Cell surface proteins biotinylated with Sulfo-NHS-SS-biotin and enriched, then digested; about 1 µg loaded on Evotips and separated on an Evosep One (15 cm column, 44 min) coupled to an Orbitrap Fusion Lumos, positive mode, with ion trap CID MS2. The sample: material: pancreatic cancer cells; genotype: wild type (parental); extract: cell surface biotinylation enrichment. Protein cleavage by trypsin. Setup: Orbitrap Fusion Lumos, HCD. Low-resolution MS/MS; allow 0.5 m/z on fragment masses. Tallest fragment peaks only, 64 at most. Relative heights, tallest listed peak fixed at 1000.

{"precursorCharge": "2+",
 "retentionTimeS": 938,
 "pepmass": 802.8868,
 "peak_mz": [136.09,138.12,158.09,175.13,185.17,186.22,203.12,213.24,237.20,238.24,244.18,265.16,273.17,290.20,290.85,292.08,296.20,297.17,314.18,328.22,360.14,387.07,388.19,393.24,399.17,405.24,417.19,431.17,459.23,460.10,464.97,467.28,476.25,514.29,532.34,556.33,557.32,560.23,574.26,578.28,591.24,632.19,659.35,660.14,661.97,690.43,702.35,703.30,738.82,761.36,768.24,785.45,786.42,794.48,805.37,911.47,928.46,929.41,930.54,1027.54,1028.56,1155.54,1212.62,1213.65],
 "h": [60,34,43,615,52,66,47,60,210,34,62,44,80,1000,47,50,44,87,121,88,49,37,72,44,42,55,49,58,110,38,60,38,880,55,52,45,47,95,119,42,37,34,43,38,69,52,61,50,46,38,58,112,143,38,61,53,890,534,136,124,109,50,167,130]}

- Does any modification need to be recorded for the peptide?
  No, there is none to report.

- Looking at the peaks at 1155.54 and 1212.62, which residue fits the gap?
  For a gap of 57.08, the match is glycine (G), with residue mass 57.02.

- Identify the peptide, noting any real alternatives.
  TYQGQVPENEVNAR (confidence 99%)

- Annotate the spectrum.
  * 136.09 = imm(Y)
* 158.09 = y1-NH3
* 175.13 = y1
* 237.20 = a2
* 265.16 = b2
* 360.14 = y3
* 393.24 = b3
* 459.23 = y4
* 460.10 = y4 isotope
* 514.29 = y9++
* 560.23 = b5-H2O
* 578.28 = b5
* 659.35 = b6-H2O
* 702.35 = y6
* 911.47 = y8-NH3
* 928.46 = y8
* 929.41 = y8 isotope
* 1027.54 = y9
* 1155.54 = y10
* 1212.62 = y11
* 1213.65 = y11 isotope

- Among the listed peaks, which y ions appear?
  y1, y3, y4, y6, y8, y9, y10 and y11.